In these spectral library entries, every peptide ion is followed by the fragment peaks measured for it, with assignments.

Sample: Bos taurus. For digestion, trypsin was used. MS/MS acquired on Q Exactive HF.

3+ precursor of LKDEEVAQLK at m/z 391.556
84.04 7 imm E-H2O
84.08 16 imm K-NH3
86.10 100 imm L/I
101.07 3 imm Q
101.11 1 imm K
102.06 5 imm E
104.05 2
129.10 23 y1-H2O+
130.09 4 y1-NH3+
136.08 6
147.11 13 y1+
149.02 6
155.12 4
159.11 2
167.03 2
171.11 1 internal-VA
173.13 17
183.08 2
183.11 2
185.17 1
186.12 2
187.11 2
196.14 1
200.10 10 internal-AQ
201.12 12
204.13 11
217.08 2 internal-DE-CO
242.19 3 b2+
244.13 2 internal-KD
244.17 2
245.08 3 internal-DE
260.20 11 y2+
294.15 3
299.17 2 internal-VAQ
302.13 5
308.15 2 b5++
313.19 2 internal-AQL
341.22 2
357.21 1 b3+
367.20 22
370.24 4 y3-H2O+
371.23 6 y3-NH3+
373.17 2 internal-KDE
374.12 4 internal-DEE
388.26 3 y3+
401.17 2
422.22 1
459.29 26 y4+
468.25 2 b4-H2O+
482.23 14
486.26 2 b4+
502.21 3 internal-KDEE
512.20 2
521.28 3 y9-H2O++
530.21 3
530.29 3 y9++
558.36 7 y5+
581.29 20
597.29 2 b5-H2O+
615.30 6 b5+
650.31 3
668.32 37
678.31 3
931.47 2 y8+
Posterior probability: 99%

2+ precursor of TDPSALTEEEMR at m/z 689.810
101.07 11
102.05 21 imm E
129.07 9
129.10 20
133.06 13
136.08 11
141.10 15
147.06 13
147.11 26
157.10 25
167.08 12
169.10 37
171.08 14
175.12 20 y1+
185.09 43
185.16 13
187.11 34
189.09 14 a2+
201.12 22
213.16 12
215.10 100
217.08 27 b2+
218.15 9
238.12 33 internal-PSA-H2O
242.15 9
244.09 15
245.08 21
256.13 46 internal-PSA
258.15 14
275.17 23
306.16 24 y2+
316.15 9
327.13 18
341.22 14
342.13 12
344.15 22
345.14 10
369.21 15 internal-PSAL
426.20 15
435.20 10 y3+
436.18 12
438.23 27
454.19 11 b5-H2O+
472.20 11 b5+
509.27 38
518.28 73
564.24 16 y4+
572.77 22 y10-H2O++
580.31 42
581.77 91 y10++
585.28 9 b6+
693.28 26 y5+
693.39 17
780.42 24
794.33 83 y6+
844.46 9
845.46 11
867.46 53
907.42 52 y7+
938.50 32
978.45 56 y8+
1035.54 79
1065.48 47 y9+
1162.55 37 y10+
Posterior probability: 99%